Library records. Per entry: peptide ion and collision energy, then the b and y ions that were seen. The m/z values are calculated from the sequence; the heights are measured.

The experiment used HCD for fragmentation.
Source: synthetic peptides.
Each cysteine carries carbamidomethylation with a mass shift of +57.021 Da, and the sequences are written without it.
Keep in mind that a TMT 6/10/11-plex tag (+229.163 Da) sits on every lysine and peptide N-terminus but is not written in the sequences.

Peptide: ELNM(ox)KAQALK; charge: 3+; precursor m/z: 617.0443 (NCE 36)
359.213 [100] <b1>
376.276 [100] <y1>
472.297 [48] <b2>
489.360 [59] <y2>
545.820 [19] <b5^2+>
558.879 [54] <y6^2+>
560.397 [75] <y3>
581.339 [24] <b6^2+>
586.340 [46] <b3>
632.397 [10] <y7^2+>
645.368 [28] <b7^2+>
680.887 [22] <b8^2+>
688.456 [55] <y4>
733.375 [5] <b4>
737.429 [19] <b9^2+>
745.960 [19] <y9^2+>
759.493 [65] <y5>
1116.750 [3] <y6>

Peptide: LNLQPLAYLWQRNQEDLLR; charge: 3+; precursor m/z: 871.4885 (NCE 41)
175.119 [84] <y1>
288.203 [9] <y2>
343.254 [38] <b1>
401.287 [63] <y3>
457.297 [100] <b2>
516.314 [13] <y4>
522.283 [1] <y8^2+>
570.381 [47] <b3>
586.313 [1] <y9^2+>
645.357 [4] <y5>
698.440 [92] <b4>
773.415 [5] <y6>
795.493 [3] <b5>
852.944 [1] <y13^2+>
887.458 [12] <y7>
908.577 [12] <b6>
958.013 [5] <y15^2+>
979.614 [13] <b7>
1078.584 [1] <y17^2+>
1106.589 [3] <b16^2+>
1135.606 [1] <y18^2+>
1142.677 [5] <b8>
1255.761 [2] <b9>

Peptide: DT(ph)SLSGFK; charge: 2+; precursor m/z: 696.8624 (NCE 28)
345.197 [43] <b1>
376.276 [33] <y1>
523.344 [8] <y2>
526.211 [60] <b2>
580.366 [23] <y3>
613.243 [5] <b3>
667.398 [40] <y4>
726.327 [11] <b4>
780.482 [14] <y5>
867.514 [100] <y6>
1017.449 [5] <b7>
1048.528 [9] <y7>

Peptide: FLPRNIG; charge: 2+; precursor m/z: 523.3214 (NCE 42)
189.123 [6] <y2>
303.166 [1] <y3>
372.242 [37] <b4^2+>
377.239 [60] <b1>
429.263 [15] <b5^2+>
459.267 [2] <y4>
490.323 [100] <b2>
556.320 [29] <y5>
587.375 [4] <b3>
669.404 [14] <y6>

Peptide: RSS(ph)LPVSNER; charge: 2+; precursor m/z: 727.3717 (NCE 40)
175.119 [100] <y1>
304.162 [83] <y2>
386.271 [30] <b1>
418.204 [3] <y3>
473.303 [6] <b2>
475.257 [4] <b6^2+>
505.237 [10] <y4>
575.795 [3] <b8^2+>
604.305 [3] <y5>
701.358 [39] <y6>
814.442 [25] <y7>

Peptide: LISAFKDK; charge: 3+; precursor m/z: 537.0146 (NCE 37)
343.254 [85] <b1>
376.276 [91] <y1>
424.784 [9] <y3^2+>
456.338 [35] <b2>
491.303 [23] <y2>
498.318 [20] <y4^2+>
533.837 [19] <y5^2+>
543.370 [19] <b3>
559.871 [14] <b6^2+>
577.353 [59] <y6^2+>
614.407 [13] <b4>
617.384 [64] <b7^2+>
633.895 [100] <y7^2+>
761.476 [7] <b5>
848.561 [9] <y3>
1066.666 [4] <y5>
1153.698 [13] <y6>

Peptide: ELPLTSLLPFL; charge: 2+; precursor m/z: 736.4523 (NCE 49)
132.102 [1] <y1>
279.170 [22] <y2>
359.213 [76] <b1>
376.223 [6] <y3>
472.297 [100] <b2>
569.350 [12] <b3>
682.434 [16] <b4>
783.481 [9] <b5>
870.513 [7] <b6>

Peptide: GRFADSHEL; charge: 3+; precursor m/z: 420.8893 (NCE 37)
132.102 [10] <y1>
222.150 [5] <b2^2+>
287.192 [1] <b1>
295.684 [1] <b3^2+>
331.203 [3] <b4^2+>
388.716 [100] <b5^2+>
432.232 [33] <b6^2+>
500.762 [9] <b7^2+>
776.425 [5] <b5>
863.457 [3] <b6>

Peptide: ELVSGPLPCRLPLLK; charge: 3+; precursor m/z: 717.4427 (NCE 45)
359.213 [100] <b1>
376.276 [63] <y1>
472.297 [81] <b2>
484.845 [3] <y6^2+>
489.360 [41] <y2>
571.365 [44] <b3>
602.444 [13] <y3>
613.386 [6] <y8^2+>
658.397 [30] <b4>
669.874 [7] <b10^2+>
699.497 [70] <y4>
715.419 [70] <b5>
718.455 [2] <y10^2+>
726.416 [1] <b11^2+>
746.965 [6] <y11^2+>
774.942 [2] <b12^2+>
790.481 [5] <y12^2+>
812.472 [9] <b6>
812.581 [9] <y5>
831.484 [2] <b13^2+>
840.016 [4] <y13^2+>
888.026 [2] <b14^2+>
896.558 [6] <y14^2+>
925.556 [29] <b7>
1182.639 [3] <b9>
1225.765 [8] <y8>
1492.923 [4] <y11>
1579.956 [6] <y12>

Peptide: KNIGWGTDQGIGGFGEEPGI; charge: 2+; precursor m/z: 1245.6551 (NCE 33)
132.102 [2] <y1>
189.123 [15] <y2>
286.176 [100] <y3>
415.219 [9] <y4>
587.428 [19] <b1>
601.283 [3] <y6>
701.471 [19] <b2>
748.351 [4] <y7>
758.420 [34] <b10^2+>
805.373 [3] <y8>
814.555 [22] <b3>
814.962 [31] <b11^2+>
843.472 [15] <b12^2+>
862.394 [7] <y9>
871.577 [13] <b4>
871.983 [23] <b13^2+>
945.517 [20] <b14^2+>
974.028 [16] <b15^2+>
1038.549 [25] <b16^2+>
1057.656 [17] <b5>
1103.071 [48] <b17^2+>
1114.677 [6] <b6>
1180.108 [3] <b19^2+>
1215.725 [7] <b7>
1330.752 [26] <b8>
1458.811 [6] <b9>
1515.832 [7] <b10>
1628.916 [6] <b11>
1685.938 [3] <b12>

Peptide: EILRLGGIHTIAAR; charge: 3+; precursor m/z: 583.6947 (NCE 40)
175.119 [100] <y1>
246.156 [6] <y2>
317.193 [12] <y3>
334.696 [24] <y6^2+>
359.213 [22] <b1>
371.245 [27] <b4^2+>
391.238 [2] <y7^2+>
430.277 [32] <y4>
448.259 [6] <y9^2+>
456.297 [2] <b6^2+>
472.297 [39] <b2>
484.808 [39] <b7^2+>
504.801 [5] <y10^2+>
531.325 [63] <y5>
541.350 [39] <b8^2+>
585.381 [20] <b3>
609.880 [48] <b9^2+>
639.394 [55] <y12^2+>
660.404 [46] <b10^2+>
668.384 [51] <y6>
695.936 [34] <y13^2+>
716.945 [26] <b11^2+>
781.468 [10] <y7>
787.983 [28] <b13^2+>
838.489 [15] <y8>
895.511 [38] <y9>
968.609 [6] <b7>
1008.595 [40] <y10>
1081.693 [9] <b8>

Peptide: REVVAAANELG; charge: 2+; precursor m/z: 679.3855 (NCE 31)
189.123 [7] <y2>
392.748 [4] <b5^2+>
428.266 [6] <b6^2+>
463.785 [8] <b7^2+>
515.314 [2] <b2>
520.806 [24] <b8^2+>
585.327 [100] <b9^2+>
614.382 [1] <b3>
641.869 [28] <b10^2+>
713.451 [3] <b4>
784.488 [3] <b5>
855.525 [4] <b6>
926.562 [5] <b7>
1040.605 [4] <b8>
1169.648 [8] <b9>